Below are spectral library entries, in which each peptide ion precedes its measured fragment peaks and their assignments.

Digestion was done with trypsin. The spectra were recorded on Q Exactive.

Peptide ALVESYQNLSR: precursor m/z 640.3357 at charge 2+
<pre>
peak 155.081 I=45;
peak 155.118 I=19;
peak 157.097 I=31;
peak 157.133 I=371 [a2];
peak 162.913 I=21;
peak 169.133 I=29;
peak 171.077 I=34;
peak 171.852 I=19;
peak 175.119 I=222 [y1];
peak 178.052 I=46;
peak 180.102 I=63;
peak 181.061 I=26;
peak 181.096 I=18;
peak 183.112 I=54 [int. LS-H2O];
peak 184.071 I=25;
peak 185.128 I=412 [b2];
peak 185.164 I=32 [int. LV-CO];
peak 187.145 I=101;
peak 199.071 I=39;
peak 200.138 I=56 [int. NL-CO];
peak 201.123 I=115 [int. LS];
peak 207.088 I=27;
peak 210.025 I=28;
peak 213.085 I=28;
peak 213.158 I=32 [int. LV];
peak 215.138 I=53;
peak 217.135 I=29;
peak 223.107 I=50;
peak 226.083 I=28;
peak 228.135 I=50 [int. NL];
peak 229.118 I=117 [int. VE];
peak 235.082 I=26;
peak 252.108 I=143;
peak 262.150 I=67 [y2];
peak 270.109 I=29;
peak 281.792 I=27;
peak 283.141 I=34;
peak 315.176 I=44;
peak 317.174 I=46;
peak 347.182 I=57;
peak 365.193 I=52;
peak 368.194 I=35;
peak 418.861 I=39;
peak 444.293 I=35;
peak 462.229 I=43;
peak 464.265 I=35;
peak 468.189 I=36;
peak 489.277 I=73 [y4];
peak 617.332 I=78 [y5];
peak 660.341 I=51;
peak 682.684 I=49;
peak 688.348 I=47;
peak 688.882 I=45;
peak 720.313 I=58;
peak 780.395 I=272 [y6];
peak 867.433 I=999 [y7];
peak 978.459 I=124 [y8-H2O];
peak 996.472 I=852 [y8];
peak 1000.483 I=91;
peak 1015.461 I=65;
peak 1095.540 I=394 [y9]
</pre>
Estimated confidence: 0.99

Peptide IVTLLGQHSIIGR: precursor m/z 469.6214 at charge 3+
<pre>
peak 154.188 I=29;
peak 156.076 I=44;
peak 156.681 I=33;
peak 159.092 I=99;
peak 159.113 I=67;
peak 162.917 I=51;
peak 171.113 I=81 [int. LG];
peak 173.128 I=55 [int. VT-CO];
peak 175.090 I=32;
peak 175.119 I=267 [y1];
peak 183.113 I=46 [int. VT-H2O];
peak 185.129 I=51;
peak 185.164 I=533 [a2];
peak 187.144 I=695 [int. TL-CO];
peak 197.128 I=52 [int. TL-H2O];
peak 199.180 I=62 [int. LL-CO];
peak 201.123 I=241 [int. VT];
peak 213.159 I=75 [b2];
peak 215.117 I=35 [y2-NH3];
peak 215.139 I=237 [int. TL];
peak 223.332 I=46;
peak 225.098 I=205 [int. HS];
peak 227.175 I=46 [int. LL];
peak 229.118 I=239;
peak 232.140 I=108 [y2];
peak 244.164 I=45;
peak 249.096 I=55;
peak 260.391 I=44;
peak 288.203 I=44;
peak 300.304 I=55;
peak 332.697 I=55 [y6-H2O 2+];
peak 341.703 I=120 [y6 2+];
peak 345.222 I=195 [y3];
peak 434.243 I=66 [y8 2+];
peak 458.305 I=111 [y4];
peak 500.246 I=79;
peak 545.342 I=588 [y5];
peak 569.334 I=78;
peak 651.701 I=107;
peak 665.368 I=80 [y6-NH3];
peak 682.397 I=524 [y6];
peak 794.346 I=168;
peak 867.480 I=999 [y8];
peak 980.558 I=470 [y9]
</pre>
Estimated confidence: 0.99